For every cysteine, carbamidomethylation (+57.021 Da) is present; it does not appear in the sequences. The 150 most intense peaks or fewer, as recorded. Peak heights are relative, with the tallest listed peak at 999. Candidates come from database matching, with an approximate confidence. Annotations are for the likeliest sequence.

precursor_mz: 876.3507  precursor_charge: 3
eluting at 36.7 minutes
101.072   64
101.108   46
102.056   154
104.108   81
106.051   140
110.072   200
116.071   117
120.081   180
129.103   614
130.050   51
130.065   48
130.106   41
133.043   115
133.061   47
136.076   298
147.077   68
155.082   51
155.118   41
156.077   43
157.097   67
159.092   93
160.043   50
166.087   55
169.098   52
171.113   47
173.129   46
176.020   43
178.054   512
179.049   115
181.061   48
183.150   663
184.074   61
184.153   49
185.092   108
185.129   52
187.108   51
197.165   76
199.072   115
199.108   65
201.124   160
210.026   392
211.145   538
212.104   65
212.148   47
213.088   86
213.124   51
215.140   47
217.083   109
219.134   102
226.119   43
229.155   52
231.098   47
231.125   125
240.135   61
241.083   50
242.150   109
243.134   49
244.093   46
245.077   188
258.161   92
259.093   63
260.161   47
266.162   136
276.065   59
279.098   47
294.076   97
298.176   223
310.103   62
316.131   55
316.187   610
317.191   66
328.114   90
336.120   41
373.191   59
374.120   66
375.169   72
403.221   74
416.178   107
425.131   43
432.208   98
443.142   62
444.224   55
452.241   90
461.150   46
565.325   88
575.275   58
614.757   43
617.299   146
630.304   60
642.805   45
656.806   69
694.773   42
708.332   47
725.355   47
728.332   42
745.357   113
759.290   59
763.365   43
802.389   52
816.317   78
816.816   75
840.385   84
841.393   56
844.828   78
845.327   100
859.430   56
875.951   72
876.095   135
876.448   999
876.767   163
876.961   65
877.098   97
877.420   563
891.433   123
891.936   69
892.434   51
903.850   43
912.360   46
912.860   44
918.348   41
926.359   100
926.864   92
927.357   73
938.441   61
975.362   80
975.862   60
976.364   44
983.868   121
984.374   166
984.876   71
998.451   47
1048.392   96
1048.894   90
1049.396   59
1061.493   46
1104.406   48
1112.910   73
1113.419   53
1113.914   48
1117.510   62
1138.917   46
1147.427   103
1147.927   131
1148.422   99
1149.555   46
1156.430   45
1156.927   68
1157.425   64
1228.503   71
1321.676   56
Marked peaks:
106.051 → y1
219.134 → y2
316.187 → y3
403.221 → y4
266.162 → b2
452.241 → b3
565.325 → b4
725.355 → b5
840.385 → b6
998.451 → b8
1228.503 → b10
614.757 → b10^2+
694.773 → b11^2+
759.290 → b12^2+
816.317 → b13^2+
844.828 → b14^2+
926.359 → b15^2+
983.868 → b16^2+
1048.392 → b17^2+
1112.910 → b18^2+
1156.430 → b19^2+
201.124 → y2-H2O
298.176 → y3-H2O
708.332 → b5-NH3
975.362 → b16-NH3^2+
1104.406 → b18-NH3^2+
1147.427 → b19-H2O^2+
101.108 → a1
336.120 → int GYD
374.120 → int DEE
461.150 → int DEES
102.056 → immonium E
110.072 → immonium H
133.043 → immonium C(cam)
136.076 → immonium Y
159.092 → immonium W
317.191 → y3 13C
816.816 → b13^2+ 13C
841.393 → b6 13C
845.327 → b14^2+ 13C
926.864 → b15^2+ 13C
927.357 → b15^2+ 13C2
975.862 → b16-NH3^2+ 13C
976.364 → b16-NH3^2+ 13C2
984.374 → b16^2+ 13C
984.876 → b16^2+ 13C2
1048.894 → b17^2+ 13C
1049.396 → b17^2+ 13C2
1113.419 → b18^2+ 13C
1113.914 → b18^2+ 13C2
1147.927 → b19-H2O^2+ 13C
1148.422 → b19-H2O^2+ 13C2
1156.927 → b19^2+ 13C
1157.425 → b19^2+ 13C2
Sequences that fit:
1. KHWLCDGTDDCENGYDEESPLS (confidence 99%)
PTMs: only the fixed ones | Elemental formula: C108H155N29O44S2 | Calculated mass: 2626.0224 Da | Mass error: +3.0 ppm | Explained intensity: 34%

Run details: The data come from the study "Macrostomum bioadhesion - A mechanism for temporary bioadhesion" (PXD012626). The material is from Macrostomum lignano. The sample: strain: DV1; material: tail tissue; extract: deglycosylated. The sample was digested using Lys-N. For these measurements the instrument was Q Exactive and fragmentation was done by HCD.